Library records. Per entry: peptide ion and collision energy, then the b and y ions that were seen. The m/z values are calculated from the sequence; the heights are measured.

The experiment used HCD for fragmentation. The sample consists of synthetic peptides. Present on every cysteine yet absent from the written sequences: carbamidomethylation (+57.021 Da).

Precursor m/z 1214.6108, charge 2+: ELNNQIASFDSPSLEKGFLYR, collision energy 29
1829.943 Th / 0.23 = y16+
1716.859 Th / 0.86 = y15+
1645.822 Th / 0.64 = y14+
1558.790 Th / 0.35 = y13+
1411.722 Th / 0.44 = y12+
1296.695 Th / 1.00 = y11+
1219.559 Th / 0.05 = b11+
1209.663 Th / 0.67 = y10+
1150.089 Th / 0.08 = y20++
1132.527 Th / 0.10 = b10+
1112.610 Th / 0.05 = y9+
1093.547 Th / 0.26 = y19++
1036.526 Th / 0.17 = y18++
1025.578 Th / 0.08 = y8+
1017.500 Th / 0.03 = b9+
979.505 Th / 0.08 = y17++
915.475 Th / 0.10 = y16++
912.494 Th / 0.20 = y7+
870.432 Th / 0.05 = b8+
858.933 Th / 0.11 = y15++
823.415 Th / 0.05 = y14++
783.451 Th / 0.36 = y6+
712.362 Th / 0.28 = b6+
655.356 Th / 0.44 = y5+
648.851 Th / 0.03 = y11++
599.278 Th / 0.60 = b5+
598.335 Th / 0.10 = y4+
471.220 Th / 0.18 = b4+
451.266 Th / 0.18 = y3+
338.182 Th / 0.17 = y2+
243.134 Th / 0.04 = b2+
175.119 Th / 0.20 = y1+

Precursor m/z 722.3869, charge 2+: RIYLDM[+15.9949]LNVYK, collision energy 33
1297.661 Th / 0.08 = b10+
1134.598 Th / 0.42 = b9+
1035.529 Th / 0.62 = b8+
921.486 Th / 0.27 = b7+
808.402 Th / 0.55 = b6+
783.407 Th / 0.10 = y6+
661.367 Th / 0.83 = b5+
567.802 Th / 0.20 = b9++
546.340 Th / 0.18 = b4+
518.268 Th / 0.10 = b8++
433.256 Th / 0.10 = b3+
409.245 Th / 0.17 = y3+
404.705 Th / 0.27 = b6++
310.176 Th / 1.00 = y2+
270.192 Th / 0.05 = b2+
147.113 Th / 0.70 = y1+

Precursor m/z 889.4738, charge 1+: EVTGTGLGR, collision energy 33
760.431 Th / 0.98 = y8+
560.315 Th / 0.28 = y6+
545.257 Th / 0.37 = b6+
503.294 Th / 0.17 = y5+
402.246 Th / 0.52 = y4+
387.187 Th / 0.18 = b4+
175.119 Th / 1.00 = y1+

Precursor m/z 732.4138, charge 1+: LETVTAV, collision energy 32
615.335 Th / 0.06 = b6+
544.298 Th / 0.10 = b5+
490.287 Th / 0.03 = y5+
443.250 Th / 0.09 = b4+
389.239 Th / 0.04 = y4+
344.182 Th / 1.00 = b3+
290.171 Th / 0.20 = y3+
243.134 Th / 0.90 = b2+
189.123 Th / 0.13 = y2+
118.086 Th / 0.03 = y1+

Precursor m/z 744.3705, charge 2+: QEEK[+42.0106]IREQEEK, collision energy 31
1359.675 Th / 0.50 = y10+
1341.628 Th / 0.47 = b10+
1230.632 Th / 0.64 = y9+
1212.585 Th / 0.86 = b9+
1101.590 Th / 0.51 = y8+
1083.543 Th / 0.17 = b8+
955.484 Th / 0.24 = b7+
931.484 Th / 0.67 = y7+
818.400 Th / 0.83 = y6+
680.341 Th / 0.27 = y10++
671.318 Th / 0.97 = b10++
662.299 Th / 0.73 = y5+
615.820 Th / 0.59 = y9++
606.796 Th / 0.24 = b9++
551.299 Th / 0.18 = y8++
533.257 Th / 0.26 = y4+
276.155 Th / 1.00 = y2+
258.108 Th / 0.21 = b2+
147.113 Th / 0.69 = y1+